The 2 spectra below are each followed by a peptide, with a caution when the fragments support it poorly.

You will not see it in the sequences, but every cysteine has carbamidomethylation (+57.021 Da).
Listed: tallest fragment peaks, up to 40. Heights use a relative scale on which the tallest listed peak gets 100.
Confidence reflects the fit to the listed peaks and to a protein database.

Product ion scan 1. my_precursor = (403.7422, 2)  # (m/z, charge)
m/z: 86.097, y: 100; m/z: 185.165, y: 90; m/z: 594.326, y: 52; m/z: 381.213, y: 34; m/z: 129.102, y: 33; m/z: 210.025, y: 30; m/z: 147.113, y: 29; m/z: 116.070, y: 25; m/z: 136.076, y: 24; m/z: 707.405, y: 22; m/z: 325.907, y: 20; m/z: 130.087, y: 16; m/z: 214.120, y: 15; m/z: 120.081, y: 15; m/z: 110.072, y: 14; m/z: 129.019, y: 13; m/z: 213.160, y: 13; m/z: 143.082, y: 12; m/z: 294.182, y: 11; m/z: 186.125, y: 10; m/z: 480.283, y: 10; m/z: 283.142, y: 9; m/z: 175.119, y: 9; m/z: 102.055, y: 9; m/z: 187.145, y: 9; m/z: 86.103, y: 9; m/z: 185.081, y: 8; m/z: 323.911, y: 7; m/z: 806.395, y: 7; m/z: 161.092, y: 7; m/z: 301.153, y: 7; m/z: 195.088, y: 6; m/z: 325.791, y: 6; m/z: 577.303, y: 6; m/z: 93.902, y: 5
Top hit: VINVSFK
Match probability: 0.80
Lower-ranked matches: VLNVSFK 0.20
I/L variants: identical fragment masses.
Interpreted peaks for the first candidate: 86.097 is imm. L/I, 120.081 is imm. F, 129.102 is y1-18, 130.087 is y1-17, 147.113 is y1, 185.165 is a2, 186.125 is int(NV-28), 213.160 is b2, 214.120 is int(NV), 283.142 is int(NVS-18), 294.182 is y2, 301.153 is int(NVS), 381.213 is y3, 480.283 is y4, 577.303 is y5-17, 594.326 is y5, 707.405 is y6

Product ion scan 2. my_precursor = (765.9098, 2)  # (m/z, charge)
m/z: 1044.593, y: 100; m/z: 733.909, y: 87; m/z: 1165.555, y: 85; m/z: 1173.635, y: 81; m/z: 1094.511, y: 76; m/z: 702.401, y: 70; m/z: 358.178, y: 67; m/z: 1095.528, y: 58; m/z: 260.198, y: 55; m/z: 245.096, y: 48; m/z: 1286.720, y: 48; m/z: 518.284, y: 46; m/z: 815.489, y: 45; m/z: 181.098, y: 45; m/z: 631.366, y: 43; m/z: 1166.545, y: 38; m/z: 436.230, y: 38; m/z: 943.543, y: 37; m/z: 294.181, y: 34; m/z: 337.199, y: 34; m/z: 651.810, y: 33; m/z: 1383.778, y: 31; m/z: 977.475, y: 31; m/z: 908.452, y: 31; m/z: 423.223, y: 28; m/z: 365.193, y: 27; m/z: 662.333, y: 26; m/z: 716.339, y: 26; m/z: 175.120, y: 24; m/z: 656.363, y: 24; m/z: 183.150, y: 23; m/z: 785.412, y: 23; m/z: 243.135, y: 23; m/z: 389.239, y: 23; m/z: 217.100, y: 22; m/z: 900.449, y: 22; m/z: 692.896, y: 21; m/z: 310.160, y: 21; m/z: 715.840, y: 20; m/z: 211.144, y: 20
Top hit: M(ox)PLETQLAIEEIK
Match probability: 0.70
Lower-ranked matches: M(ox)PLETQLALEEIK 0.30
I/L variants: identical fragment masses.
Interpreted peaks for the first candidate: 181.098 is b2-64, 183.150 is int(PL-28), 211.144 is int(PL), 217.100 is a2, 243.135 is int(LE), 245.096 is b2, 260.198 is y2, 294.181 is b3-64, 358.178 is b3, 389.239 is y3, 423.223 is b4-64, 518.284 is y4, 631.366 is y5, 702.401 is y6, 733.909 is prec-64^2+, 815.489 is y7, 900.449 is b8, 943.543 is y8, 1044.593 is y9, 1173.635 is y10, 1286.720 is y11, 1383.778 is y12

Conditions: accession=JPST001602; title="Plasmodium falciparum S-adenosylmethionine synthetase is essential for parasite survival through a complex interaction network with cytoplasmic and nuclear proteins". Sample conditions: organism: Plasmodium falciparum; strain: NF54; extract: streptavidin pull-down of biotinylated proteins; method: nanoLC-MS/MS Orbitrap Exploris 480 DDA positive mode. Protease used: trypsin. Fragmentation | HCD.